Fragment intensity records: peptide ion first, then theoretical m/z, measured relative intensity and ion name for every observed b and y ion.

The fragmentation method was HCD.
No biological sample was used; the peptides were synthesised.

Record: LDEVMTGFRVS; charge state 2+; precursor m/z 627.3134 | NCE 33
106.050  2% (y1)
205.118  2% (y2)
229.118  69% (b2)
358.161  58% (b3)
361.219  6% (y3)
399.202  1% (y7^2)
457.229  12% (b4)
508.288  6% (y4)
565.309  38% (y5)
588.270  1% (b5)
666.357  64% (y6)
797.397  100% (y7)
896.466  31% (y8)
1025.508  20% (y9)
1049.508  2% (b9)
1140.535  14% (y10)

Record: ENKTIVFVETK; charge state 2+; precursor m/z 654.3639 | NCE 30
147.113  16% (y1)
248.160  46% (y2)
372.188  22% (b3)
377.203  28% (y3)
473.235  12% (b4)
476.271  29% (y4)
586.320  2% (b5)
589.843  7% (y10^2)
623.340  80% (y5)
685.388  3% (b6)
722.408  71% (y6)
832.456  7% (b7)
835.492  40% (y7)
931.525  3% (b8)
936.540  100% (y8)
1060.567  3% (b9)

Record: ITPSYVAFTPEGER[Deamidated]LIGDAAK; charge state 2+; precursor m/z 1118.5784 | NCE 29
147.113  5% (y1)
215.139  12% (b2)
218.150  7% (y2)
289.187  11% (y3)
461.235  43% (y5)
562.287  11% (b5)
574.320  23% (y6)
661.356  30% (b6)
687.404  41% (y7)
732.393  20% (b7)
879.461  9% (b8)
980.509  8% (b9)
1011.513  30% (y19^2)
1256.648  100% (y12)
1357.696  46% (y13)
1504.764  31% (y14)
1575.801  33% (y15)

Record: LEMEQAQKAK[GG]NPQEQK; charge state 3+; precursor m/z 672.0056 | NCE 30
147.113  4% (y1)
243.134  59% (b2)
275.171  9% (y2)
315.166  2% (y5^2)
372.188  1% (y6^2)
374.174  5% (b3)
404.214  5% (y3)
503.217  4% (b4)
515.255  1% (b9^2)
528.775  2% (y8^2)
532.273  2% (y4)
592.823  11% (y9^2)
629.325  27% (y5)
631.276  2% (b5)
656.852  6% (y10^2)
692.371  26% (y11^2)
702.313  1% (b6)
743.368  16% (y6)
756.400  25% (y12^2)
820.921  37% (y13^2)
886.441  100% (y14^2)
934.452  1% (b15^2)
950.963  28% (y15^2)
985.506  6% (y7)
1029.503  5% (b9)
1056.543  10% (y8)
1184.638  6% (y9)
1383.734  1% (y11)